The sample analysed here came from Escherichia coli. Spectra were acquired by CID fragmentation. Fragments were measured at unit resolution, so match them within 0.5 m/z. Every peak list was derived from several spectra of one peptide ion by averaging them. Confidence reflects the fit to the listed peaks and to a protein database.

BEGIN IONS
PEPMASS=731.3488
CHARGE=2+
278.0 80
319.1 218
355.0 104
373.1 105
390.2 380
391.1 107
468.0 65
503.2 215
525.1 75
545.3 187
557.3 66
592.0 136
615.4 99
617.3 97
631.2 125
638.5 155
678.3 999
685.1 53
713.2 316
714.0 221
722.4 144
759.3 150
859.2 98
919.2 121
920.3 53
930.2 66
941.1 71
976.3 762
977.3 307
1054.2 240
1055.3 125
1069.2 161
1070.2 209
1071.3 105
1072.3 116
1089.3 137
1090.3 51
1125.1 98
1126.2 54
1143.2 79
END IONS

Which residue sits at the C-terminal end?
R, that is, arginine.

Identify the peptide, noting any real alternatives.
EGWLGC[+57.0215]QQIAGSR
Confidence in the match: almost certain, 99%
Close rivals: none close

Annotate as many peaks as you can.
319.1 is y3 | 355.0 is b3-H2O | 373.1 is b3 | 390.2 is y4 | 391.1 is y4 M+1 | 468.0 is b4-H2O | 503.2 is y5 | 525.1 is b5-H2O | 545.3 is y10^2+ | 631.2 is y6 | 638.5 is y11^2+ | 685.1 is b6-H2O | 722.4 is prec-H2O^2+ | 759.3 is y7 | 919.2 is y8 | 920.3 is y8 M+1 | 941.1 is b8-H2O | 976.3 is y9 | 977.3 is y9 M+1 | 1072.3 is b9 | 1089.3 is y10 | 1090.3 is y10 M+1 | 1143.2 is b10

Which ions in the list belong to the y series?
y3, y4, y5, y6, y7, y8, y9, y10 and y11.